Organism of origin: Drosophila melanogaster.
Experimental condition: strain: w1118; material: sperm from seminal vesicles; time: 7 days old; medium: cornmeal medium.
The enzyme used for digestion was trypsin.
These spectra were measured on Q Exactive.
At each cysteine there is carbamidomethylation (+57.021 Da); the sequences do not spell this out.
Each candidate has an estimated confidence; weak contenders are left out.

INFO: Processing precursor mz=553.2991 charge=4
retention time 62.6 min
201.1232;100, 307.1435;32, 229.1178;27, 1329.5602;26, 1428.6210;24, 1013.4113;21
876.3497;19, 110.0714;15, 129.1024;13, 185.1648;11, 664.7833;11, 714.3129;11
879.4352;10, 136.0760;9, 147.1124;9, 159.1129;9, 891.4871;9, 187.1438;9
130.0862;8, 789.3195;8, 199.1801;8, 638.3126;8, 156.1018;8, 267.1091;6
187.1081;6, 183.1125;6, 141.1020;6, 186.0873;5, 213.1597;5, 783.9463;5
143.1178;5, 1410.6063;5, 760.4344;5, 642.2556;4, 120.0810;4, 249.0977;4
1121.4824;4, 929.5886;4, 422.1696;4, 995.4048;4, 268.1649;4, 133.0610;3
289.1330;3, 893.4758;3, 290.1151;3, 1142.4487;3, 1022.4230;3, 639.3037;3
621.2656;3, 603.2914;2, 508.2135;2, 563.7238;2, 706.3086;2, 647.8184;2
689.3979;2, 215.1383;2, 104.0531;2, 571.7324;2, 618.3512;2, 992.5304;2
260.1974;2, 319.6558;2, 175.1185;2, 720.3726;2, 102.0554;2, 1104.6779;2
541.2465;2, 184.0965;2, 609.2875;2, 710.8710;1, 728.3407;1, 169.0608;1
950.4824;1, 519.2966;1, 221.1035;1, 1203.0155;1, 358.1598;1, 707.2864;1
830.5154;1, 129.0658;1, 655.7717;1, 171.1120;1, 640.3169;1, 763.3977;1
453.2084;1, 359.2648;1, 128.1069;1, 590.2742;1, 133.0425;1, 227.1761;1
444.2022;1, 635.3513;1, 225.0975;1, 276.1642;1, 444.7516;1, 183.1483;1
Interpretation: GQLDETPLVRPPGLVPPHCK (confidence 0.90)
Modified residues: only the fixed ones
Molecular formula: C98H160N28O28S
Intensity explained: 19%
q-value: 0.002
Protein match: MICOS complex subunit MIC13 (CG30459-RA, B9ER12)
Protein positions: 129-148
Observed mass: 2209.167 Da
Peak identities:
mz,ion
102.0554,imm. E
110.0714,imm. H
129.1024,y1-H2O
130.0862,y1-NH3
133.0425,imm. C(cam)
147.1124,y1
169.0608,b2-NH3
186.0873,b2
289.1330,y2-H2O
290.1151,y2-NH3
307.1435,y2
319.6558,y5++
444.2022,y3
541.2465,y4
635.3513,b18+++
638.3126,y5
783.9463,y14++
Apparently also in the isolation window: LVMAAVCVIK (2+), giving b2 213.1597, y2 260.1974, y3 359.2648, y4 519.2966, y6 689.3979, y7 760.4344